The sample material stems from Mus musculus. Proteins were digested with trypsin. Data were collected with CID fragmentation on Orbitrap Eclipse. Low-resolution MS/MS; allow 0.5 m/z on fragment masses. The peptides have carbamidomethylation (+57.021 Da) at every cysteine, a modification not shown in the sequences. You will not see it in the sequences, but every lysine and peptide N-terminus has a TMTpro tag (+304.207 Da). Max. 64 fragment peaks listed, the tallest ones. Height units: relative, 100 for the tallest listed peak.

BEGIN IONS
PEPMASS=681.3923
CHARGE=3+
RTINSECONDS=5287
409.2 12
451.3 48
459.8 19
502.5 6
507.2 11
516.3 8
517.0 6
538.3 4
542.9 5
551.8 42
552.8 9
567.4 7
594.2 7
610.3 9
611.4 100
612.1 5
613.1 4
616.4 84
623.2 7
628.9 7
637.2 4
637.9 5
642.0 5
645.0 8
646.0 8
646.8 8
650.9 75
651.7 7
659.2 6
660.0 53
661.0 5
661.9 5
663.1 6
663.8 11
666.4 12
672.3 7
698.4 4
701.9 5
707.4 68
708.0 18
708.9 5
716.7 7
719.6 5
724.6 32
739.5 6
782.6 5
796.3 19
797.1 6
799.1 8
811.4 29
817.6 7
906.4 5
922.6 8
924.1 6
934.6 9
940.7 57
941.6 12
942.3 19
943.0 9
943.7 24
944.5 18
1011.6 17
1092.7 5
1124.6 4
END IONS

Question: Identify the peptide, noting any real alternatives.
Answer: VYLHTLAESICK
Probability: 99%

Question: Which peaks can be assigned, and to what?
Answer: 409.2 b4^2 | 451.3 y1 | 459.8 b5^2 | 516.3 b6^2 | 551.8 b7^2 | 567.4 b2 | 611.4 y2 | 616.4 b8^2 | 650.9 b9-H2O^2 | 660.0 b9^2 | 707.4 b10-H2O^2 or y3-NH3 | 724.6 y3 | 796.3 b11^2 | 811.4 y4 | 817.6 b4 | 922.6 y5-H2O | 940.7 y5 | 941.6 y5 isotope | 1011.6 y6 | 1124.6 y7

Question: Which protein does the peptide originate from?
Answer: Guanylate cyclase soluble subunit alpha-1 (Gucy1a1, Q9ERL9), residues 69 to 80.